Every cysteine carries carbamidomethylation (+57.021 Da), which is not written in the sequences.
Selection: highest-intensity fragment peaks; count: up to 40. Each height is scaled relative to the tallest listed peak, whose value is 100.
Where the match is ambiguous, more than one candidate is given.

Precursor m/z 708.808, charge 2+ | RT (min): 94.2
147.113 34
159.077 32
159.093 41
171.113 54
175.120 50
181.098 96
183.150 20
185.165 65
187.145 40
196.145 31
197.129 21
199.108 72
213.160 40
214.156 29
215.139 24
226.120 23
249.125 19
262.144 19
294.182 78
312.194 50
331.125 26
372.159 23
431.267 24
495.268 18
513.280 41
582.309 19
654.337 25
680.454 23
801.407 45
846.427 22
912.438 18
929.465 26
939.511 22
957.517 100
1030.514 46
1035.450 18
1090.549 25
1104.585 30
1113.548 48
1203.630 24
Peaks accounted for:
y2 +KD: 262.144
b2 +TG: 159.077
b4 +GD: 331.125
immonium W: 159.093
ID: TGGDWTEFFNKD
Confidence: possible, 50%
Observed mass: 1415.601 Da

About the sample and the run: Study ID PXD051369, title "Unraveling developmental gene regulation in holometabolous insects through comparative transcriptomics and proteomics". Sample source (organism): Bombyx mori. The sample: material: whole animal; time: pupa, day 3 post-pupation; stage: pupa. Digest: trypsin. Note that the data were acquired on Orbitrap Exploris 480 with HCD fragmentation.